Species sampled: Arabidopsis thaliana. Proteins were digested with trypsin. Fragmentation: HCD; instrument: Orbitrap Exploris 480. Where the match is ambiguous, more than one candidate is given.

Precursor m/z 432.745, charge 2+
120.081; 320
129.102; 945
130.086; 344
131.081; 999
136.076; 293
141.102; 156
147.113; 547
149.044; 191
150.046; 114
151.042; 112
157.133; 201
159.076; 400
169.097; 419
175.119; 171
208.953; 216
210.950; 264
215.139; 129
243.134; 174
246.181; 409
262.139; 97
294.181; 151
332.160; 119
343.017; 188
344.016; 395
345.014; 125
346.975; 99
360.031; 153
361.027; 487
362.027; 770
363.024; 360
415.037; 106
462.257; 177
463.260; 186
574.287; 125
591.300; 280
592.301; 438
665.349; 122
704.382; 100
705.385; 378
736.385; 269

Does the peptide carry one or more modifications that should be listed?
Negative.

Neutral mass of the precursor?
Subtract 1.00728 from the m/z and multiply the result by 2: 863.475 Da.

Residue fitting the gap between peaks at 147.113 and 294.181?
With a residue mass of 147.068, phenylalanine (F) matches the gap of 147.068.

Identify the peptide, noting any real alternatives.
1) KALEEFK (confidence 0.95)

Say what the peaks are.
imm F 120.081; y1-H2O 129.102; y1-NH3 130.086; y1 147.113; y2 294.181; y5 665.349; y6 736.385

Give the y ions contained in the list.
y1, y2, y5 and y6.

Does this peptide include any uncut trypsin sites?
The sequence shows 1: after K1.

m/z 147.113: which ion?
The annotation at m/z 147.113 is y1, which stands for the last residue (K), charge 1+.

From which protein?
Patellin-1 (PATL1, Q56WK6), residues 95 to 101 (other genes whose proteins hold it: 4).